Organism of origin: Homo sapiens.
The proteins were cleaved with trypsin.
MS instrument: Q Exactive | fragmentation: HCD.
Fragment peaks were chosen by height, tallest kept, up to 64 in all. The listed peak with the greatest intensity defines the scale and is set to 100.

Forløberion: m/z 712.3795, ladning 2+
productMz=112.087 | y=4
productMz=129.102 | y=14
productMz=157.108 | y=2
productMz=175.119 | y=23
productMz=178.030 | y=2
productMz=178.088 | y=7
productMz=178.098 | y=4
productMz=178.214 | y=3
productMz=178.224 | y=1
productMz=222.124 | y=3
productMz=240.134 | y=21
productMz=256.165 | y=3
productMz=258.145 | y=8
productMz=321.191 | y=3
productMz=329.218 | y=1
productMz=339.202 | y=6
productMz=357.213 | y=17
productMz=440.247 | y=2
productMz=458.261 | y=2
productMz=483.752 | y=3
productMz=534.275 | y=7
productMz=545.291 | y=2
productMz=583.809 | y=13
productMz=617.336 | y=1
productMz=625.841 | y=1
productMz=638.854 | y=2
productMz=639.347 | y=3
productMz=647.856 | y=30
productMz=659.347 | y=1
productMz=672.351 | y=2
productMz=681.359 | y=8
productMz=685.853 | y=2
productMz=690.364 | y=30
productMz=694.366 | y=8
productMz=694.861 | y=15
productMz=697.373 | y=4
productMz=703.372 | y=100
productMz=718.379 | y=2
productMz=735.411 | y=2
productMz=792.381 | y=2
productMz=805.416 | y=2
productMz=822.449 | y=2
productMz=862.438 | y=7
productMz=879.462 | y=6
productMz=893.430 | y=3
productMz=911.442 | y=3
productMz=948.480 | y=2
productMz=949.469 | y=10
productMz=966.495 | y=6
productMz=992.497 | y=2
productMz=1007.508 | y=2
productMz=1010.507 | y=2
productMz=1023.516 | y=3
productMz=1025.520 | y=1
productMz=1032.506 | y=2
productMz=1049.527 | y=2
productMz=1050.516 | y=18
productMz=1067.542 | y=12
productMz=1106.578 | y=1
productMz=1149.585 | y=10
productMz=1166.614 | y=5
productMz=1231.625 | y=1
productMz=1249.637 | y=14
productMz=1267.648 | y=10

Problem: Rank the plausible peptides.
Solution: EKVTSGSTTTTRR
P(correct): 99%
Lower-ranked matches: n/a

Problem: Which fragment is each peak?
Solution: 175.12: y1, 735.41: y6, 822.45: y7, 879.46: y8, 966.50: y9, 483.75: y9 2+, 1067.54: y10, 534.28: y10 2+, 1166.61: y11, 583.81: y11 2+, 647.86: y12 2+, 258.15: b2, 357.21: b3, 458.26: b4, 545.29: b5, 992.50: b10, 1249.64: b12, 157.11: y1-H2O, 617.34: y5-NH3, 718.38: y6-NH3, 805.42: y7-NH3, 862.44: y8-NH3, 948.48: y9-H2O, 949.47: y9-NH3, 1049.53: y10-H2O, 1050.52: y10-NH3, 1149.59: y11-NH3, 638.85: y12-H2O 2+, 639.35: y12-NH3 2+, 240.13: b2-H2O, 339.20: b3-H2O, 440.25: b4-H2O, 1231.63: b12-H2O, 329.22: a3, 703.37: precursor-H2O 2+, 112.09: imm(R-NH3)

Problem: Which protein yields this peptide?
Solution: Fibrinogen alpha chain (FGA, P02671), residues 447 to 459.

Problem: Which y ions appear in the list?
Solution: y1, y6, y7, y8, y9, y10, y11 and y12.

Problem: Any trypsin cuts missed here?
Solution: Cleavage did not occur after K2 and R12; the total is 2.